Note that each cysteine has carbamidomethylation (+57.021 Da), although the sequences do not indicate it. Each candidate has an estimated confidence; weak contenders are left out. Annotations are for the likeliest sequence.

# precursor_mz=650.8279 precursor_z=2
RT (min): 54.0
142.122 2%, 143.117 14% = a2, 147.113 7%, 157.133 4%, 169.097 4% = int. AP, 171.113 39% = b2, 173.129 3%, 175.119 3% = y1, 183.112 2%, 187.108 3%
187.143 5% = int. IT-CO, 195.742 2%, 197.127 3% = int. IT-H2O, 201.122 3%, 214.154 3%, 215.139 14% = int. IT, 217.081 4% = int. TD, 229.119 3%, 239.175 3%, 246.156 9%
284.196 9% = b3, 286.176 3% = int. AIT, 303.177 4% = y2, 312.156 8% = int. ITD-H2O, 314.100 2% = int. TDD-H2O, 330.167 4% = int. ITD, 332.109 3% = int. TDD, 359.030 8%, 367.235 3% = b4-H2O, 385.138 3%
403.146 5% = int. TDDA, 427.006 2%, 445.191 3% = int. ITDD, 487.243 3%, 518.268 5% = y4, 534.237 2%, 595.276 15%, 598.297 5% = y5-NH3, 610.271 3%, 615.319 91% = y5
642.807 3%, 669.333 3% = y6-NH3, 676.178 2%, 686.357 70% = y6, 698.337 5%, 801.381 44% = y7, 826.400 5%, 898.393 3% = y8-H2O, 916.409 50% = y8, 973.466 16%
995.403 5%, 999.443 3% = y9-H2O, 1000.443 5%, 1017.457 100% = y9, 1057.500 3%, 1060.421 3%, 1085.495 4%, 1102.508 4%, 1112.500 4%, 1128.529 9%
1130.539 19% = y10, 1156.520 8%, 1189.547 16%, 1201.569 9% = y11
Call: VAITDDAPSQQR
Certainty: very high
Modified residues: none
Molecular formula: C53H89N17O21
Precursor error: -0.5 ppm
Intensity explained: 76%
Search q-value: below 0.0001

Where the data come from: Conditions of this sample: organism: Bdellovibrio bacteriovorus; material: cells; extract: whole cell extract; method: Q Exactive, HCD, 120 min gradient. The proteins had been digested by trypsin. Fragmentation used: HCD.